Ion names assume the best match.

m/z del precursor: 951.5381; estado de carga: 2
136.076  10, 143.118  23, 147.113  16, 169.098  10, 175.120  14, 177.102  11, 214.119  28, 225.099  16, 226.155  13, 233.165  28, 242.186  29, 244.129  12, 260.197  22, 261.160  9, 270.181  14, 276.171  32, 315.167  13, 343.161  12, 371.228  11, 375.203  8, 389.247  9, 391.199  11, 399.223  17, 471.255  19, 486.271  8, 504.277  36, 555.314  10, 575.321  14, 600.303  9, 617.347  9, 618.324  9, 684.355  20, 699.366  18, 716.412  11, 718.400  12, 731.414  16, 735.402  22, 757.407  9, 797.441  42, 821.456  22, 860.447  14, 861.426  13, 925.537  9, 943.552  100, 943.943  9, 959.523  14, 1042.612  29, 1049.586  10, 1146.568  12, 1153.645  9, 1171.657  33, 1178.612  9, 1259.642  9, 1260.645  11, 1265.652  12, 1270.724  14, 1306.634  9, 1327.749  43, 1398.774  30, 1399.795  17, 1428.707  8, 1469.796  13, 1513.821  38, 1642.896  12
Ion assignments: [(147.113, "y1+"), (260.197, "y2+"), (389.247, "y3+"), (617.347, "y5+"), (718.400, "y6+"), (943.552, "y8+"), (1042.612, "y9+"), (1171.657, "y10+"), (1270.724, "y11+"), (1327.749, "y12+"), (821.456, "y15++"), (261.160, "b2+"), (504.277, "b4+"), (575.321, "b5+"), (731.414, "b7+"), (860.447, "b8+"), (959.523, "b9+"), (1398.774, "b13+"), (1513.821, "b14+"), (757.407, "b14++"), (1642.896, "b15+"), (242.186, "y2-H2O+"), (371.228, "y3-H2O+"), (925.537, "y8-H2O+"), (1153.645, "y10-H2O+"), (486.271, "b4-H2O+"), (471.255, "b9-H2O++"), (233.165, "a2+"), (226.155, "internal PK"), (244.129, "internal KD"), (276.171, "internal FK"), (315.167, "internal KDA"), (343.161, "internal DAGV"), (391.199, "internal FKD"), (555.314, "internal PKTID"), (684.355, "internal PKTIDE")]
Putative peptide: IFKDAGVEVPKTIDELK - 0.99
Modifications: none
Calculated mass: 1901.0510 Da
Precursor mass error: +5.6 ppm
Explained intensity: 65%
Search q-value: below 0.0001
Precursor neutral mass: 1901.062 Da
Residues the ladder does not order: I1-F2, K3-D4, P10-K11

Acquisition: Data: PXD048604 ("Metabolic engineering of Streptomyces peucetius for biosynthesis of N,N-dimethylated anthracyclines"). The sample material stems from Streptomyces peucetius subsp. caesius. The industrial Streptomyces peucetius strain G001 was engineered with aclarubicin and rhodomycin pathway genes and a dnrS deletion to produce N,N-dimethylated anthracyclines. Label-free quantitative proteomics of the engineered strain MAG304, grown in E1 medium and harvested after 2, 3 or 4 days, was used to check whether the P450 DoxA is abundant enough. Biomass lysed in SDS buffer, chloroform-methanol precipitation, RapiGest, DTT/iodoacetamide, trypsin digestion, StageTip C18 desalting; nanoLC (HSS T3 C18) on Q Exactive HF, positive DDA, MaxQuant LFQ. Proteins were digested with trypsin. Acquisition: HCD on Q Exactive HF.